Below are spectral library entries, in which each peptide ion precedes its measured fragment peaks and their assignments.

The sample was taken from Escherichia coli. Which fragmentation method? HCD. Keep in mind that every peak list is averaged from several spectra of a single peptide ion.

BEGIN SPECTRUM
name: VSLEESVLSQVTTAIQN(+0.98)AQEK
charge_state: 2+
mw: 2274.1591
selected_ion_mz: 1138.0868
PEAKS
- m/z 120.0813, Int. 18
- m/z 129.1024, Int. 27 = y1-H2O
- m/z 136.0761, Int. 20
- m/z 147.1132, Int. 21 = y1
- m/z 159.1134, Int. 14 = a2
- m/z 173.1288, Int. 29
- m/z 175.1195, Int. 32
- m/z 187.1078, Int. 33 = b2
- m/z 215.1394, Int. 21 = LE-CO internal
- m/z 216.0982, Int. 18 = SQ internal
- m/z 228.1347, Int. 22 = QV internal
- m/z 229.1189, Int. 14
- m/z 241.0827, Int. 13 = EE-H2O internal
- m/z 243.1342, Int. 46 = LE internal
- m/z 256.1296, Int. 19
- m/z 258.1093, Int. 16 = QE internal
- m/z 258.1453, Int. 26 = y2-H2O
- m/z 259.0925, Int. 43 = EE internal
- m/z 268.1664, Int. 17
- m/z 276.1560, Int. 27 = y2
- m/z 282.1814, Int. 55 = b3-H2O
- m/z 298.1403, Int. 22 = ESV-H2O internal
- m/z 312.1562, Int. 16 = SLE-H2O internal
- m/z 315.1674, Int. 13 = SQV internal
- m/z 316.1513, Int. 15 = ESV internal
- m/z 328.1142, Int. 31 = EES-H2O internal
- m/z 330.1664, Int. 39 = SLE internal
- m/z 337.1876, Int. 17
- m/z 346.1245, Int. 21 = EES internal
- m/z 355.1989, Int. 18
- m/z 369.2151, Int. 18
- m/z 372.1780, Int. 26 = LEE internal
- m/z 381.1788, Int. 19
- m/z 386.2036, Int. 26 = y3-H2O
- m/z 387.1856, Int. 31 = y3-NH3
- m/z 404.2149, Int. 26 = y3
- m/z 409.1724, Int. 13
- m/z 411.2246, Int. 16 = b4-H2O
- m/z 427.1836, Int. 25
- m/z 429.2355, Int. 31 = b4
- m/z 441.1989, Int. 28
- m/z 450.2723, Int. 21
- m/z 475.2519, Int. 100 = y4
- m/z 480.2471, Int. 13
- m/z 498.2574, Int. 26
- m/z 510.2202, Int. 23
- m/z 528.2319, Int. 24
- m/z 540.2683, Int. 18 = b5-H2O
- m/z 570.2910, Int. 14
- m/z 590.2790, Int. 99 = y5
- m/z 597.3262, Int. 19
- m/z 609.2888, Int. 34
- m/z 627.2997, Int. 55 = b6-H2O
- m/z 700.3270, Int. 26 = y6-H2O
- m/z 701.3094, Int. 61 = y6-NH3
- m/z 718.3373, Int. 52 = y6
- m/z 726.3715, Int. 26 = b7-H2O
- m/z 831.4217, Int. 50 = y7
- m/z 902.4584, Int. 39 = y8
- m/z 1003.5099, Int. 30 = y9
- m/z 1104.5544, Int. 55 = y10
- m/z 1203.6254, Int. 29 = y11
- m/z 1418.7166, Int. 40 = y13
- m/z 1531.8037, Int. 29 = y14
END SPECTRUM
Estimated confidence: very strong, 99%

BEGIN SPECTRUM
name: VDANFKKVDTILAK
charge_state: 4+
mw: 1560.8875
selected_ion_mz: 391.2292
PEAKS
- m/z 110.0724, Int. 19
- m/z 116.0718, Int. 8
- m/z 120.0818, Int. 68 = imm F
- m/z 129.1033, Int. 100 = y1-H2O
- m/z 130.0873, Int. 44 = y1-NH3
- m/z 136.0768, Int. 20
- m/z 141.0668, Int. 13
- m/z 147.1139, Int. 64 = y1
- m/z 149.0245, Int. 65
- m/z 157.1348, Int. 24
- m/z 159.0776, Int. 77
- m/z 167.0352, Int. 14
- m/z 169.0984, Int. 11
- m/z 175.1203, Int. 13
- m/z 185.1297, Int. 7
- m/z 185.1663, Int. 15
- m/z 186.0886, Int. 8
- m/z 187.0727, Int. 29
- m/z 187.1088, Int. 12 = a2
- m/z 187.1455, Int. 9
- m/z 199.1819, Int. 17
- m/z 200.1410, Int. 9 = y2-H2O
- m/z 215.1042, Int. 13 = b2
- m/z 215.1403, Int. 8
- m/z 217.1372, Int. 11
- m/z 218.1515, Int. 43 = y2
- m/z 227.1770, Int. 8
- m/z 233.1666, Int. 20
- m/z 234.1259, Int. 10
- m/z 262.1530, Int. 15
- m/z 276.1727, Int. 8
- m/z 283.1457, Int. 9
- m/z 301.1161, Int. 13 = DAN internal
- m/z 331.2364, Int. 35 = y3
- m/z 360.2009, Int. 9
- m/z 370.2175, Int. 8
- m/z 370.7180, Int. 8
- m/z 402.2260, Int. 7 = b7++
- m/z 426.2599, Int. 7 = y11+++
- m/z 449.9413, Int. 15 = y12+++
- m/z 473.2776, Int. 14
- m/z 482.6111, Int. 7
- m/z 488.2830, Int. 27 = y13+++
- m/z 493.7575, Int. 7
- m/z 495.2963, Int. 7
- m/z 508.3331, Int. 11 = y9++
- m/z 529.8068, Int. 8
- m/z 537.2820, Int. 7
- m/z 543.8050, Int. 7
- m/z 545.3710, Int. 16 = y5
- m/z 552.8098, Int. 18
- m/z 572.3532, Int. 14
- m/z 581.8677, Int. 16 = y10++
- m/z 602.3615, Int. 10
- m/z 630.3777, Int. 9 = y11-NH3++
- m/z 638.3296, Int. 14
- m/z 638.8881, Int. 19 = y11++
- m/z 660.3969, Int. 17 = y6
- m/z 685.4351, Int. 8
- m/z 697.3661, Int. 8
- m/z 759.4662, Int. 14 = y7
- m/z 797.4489, Int. 8
- m/z 801.3940, Int. 8
- m/z 887.5641, Int. 13 = y8
END SPECTRUM
Estimated confidence: very strong, 99%

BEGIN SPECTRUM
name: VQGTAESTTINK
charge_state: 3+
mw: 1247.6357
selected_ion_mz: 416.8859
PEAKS
- m/z 101.0712, Int. 18 = imm Q
- m/z 102.0552, Int. 94 = imm E
- m/z 110.0716, Int. 17
- m/z 117.1023, Int. 43
- m/z 124.3921, Int. 24
- m/z 124.4085, Int. 27
- m/z 124.4277, Int. 27
- m/z 124.4361, Int. 25
- m/z 124.4420, Int. 11
- m/z 124.4460, Int. 22
- m/z 124.4571, Int. 15
- m/z 124.4706, Int. 17
- m/z 124.4807, Int. 21
- m/z 124.4914, Int. 17
- m/z 124.4954, Int. 24
- m/z 124.5009, Int. 16
- m/z 124.5094, Int. 31
- m/z 124.5185, Int. 26
- m/z 129.1022, Int. 81 = y1-H2O
- m/z 130.0499, Int. 26
- m/z 130.0862, Int. 29 = y1-NH3
- m/z 131.0815, Int. 12 = y2++
- m/z 141.0656, Int. 14
- m/z 143.0813, Int. 10
- m/z 147.1126, Int. 46 = y1
- m/z 157.1333, Int. 35
- m/z 159.0763, Int. 13
- m/z 173.0919, Int. 13
- m/z 175.1190, Int. 10
- m/z 185.1283, Int. 11
- m/z 187.1439, Int. 21
- m/z 189.0869, Int. 15
- m/z 201.0868, Int. 20
- m/z 211.1073, Int. 23 = b2-NH3
- m/z 212.1026, Int. 32
- m/z 226.1183, Int. 24
- m/z 228.1339, Int. 52 = b2
- m/z 244.1288, Int. 26 = y2-NH3
- m/z 261.1553, Int. 100 = y2
- m/z 269.1240, Int. 12
- m/z 270.1080, Int. 18
- m/z 272.1234, Int. 17
- m/z 276.1666, Int. 20
- m/z 295.1397, Int. 11
- m/z 301.7759, Int. 29
- m/z 301.7954, Int. 31
- m/z 313.1501, Int. 13
- m/z 315.2022, Int. 35
- m/z 340.1612, Int. 11
- m/z 341.1448, Int. 24
- m/z 368.1923, Int. 10 = b4-H2O
- m/z 372.2234, Int. 15
- m/z 374.2387, Int. 37 = y3
- m/z 386.2029, Int. 11 = b4
- m/z 428.2860, Int. 16
- m/z 439.2295, Int. 13 = b5-H2O
- m/z 457.2399, Int. 14 = b5
- m/z 475.2868, Int. 57 = y4
- m/z 492.2402, Int. 37
- m/z 576.3343, Int. 19 = y5
- m/z 610.3199, Int. 18
- m/z 627.3454, Int. 19
- m/z 663.3659, Int. 27 = y6
- m/z 756.3895, Int. 10
END SPECTRUM
Estimated confidence: very strong, 99%